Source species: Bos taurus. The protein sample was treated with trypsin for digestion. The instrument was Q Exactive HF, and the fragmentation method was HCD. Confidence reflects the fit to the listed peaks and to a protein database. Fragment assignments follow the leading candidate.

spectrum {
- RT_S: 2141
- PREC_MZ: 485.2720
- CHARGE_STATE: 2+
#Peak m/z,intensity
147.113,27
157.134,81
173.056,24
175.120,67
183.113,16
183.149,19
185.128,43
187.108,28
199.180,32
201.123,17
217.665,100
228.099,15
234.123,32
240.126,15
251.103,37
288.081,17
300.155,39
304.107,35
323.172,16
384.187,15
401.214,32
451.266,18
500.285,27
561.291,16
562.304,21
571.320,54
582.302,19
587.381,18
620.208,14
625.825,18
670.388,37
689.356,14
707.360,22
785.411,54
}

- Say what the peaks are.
  157.134: a2
175.120: y1
185.128: b2
300.155: b3
384.187: y3-17
401.214: y3
500.285: y4
571.320: y5
670.388: y6
785.411: y7

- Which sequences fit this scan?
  {"ALDVAVPER": "almost certain"}

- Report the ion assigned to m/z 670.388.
  m/z 670.388 is y6: the last 6 residues (VAVPER), charge 1+.

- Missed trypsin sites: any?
  The peptide contains none.

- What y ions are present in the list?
  y1, y3, y4, y5, y6 and y7.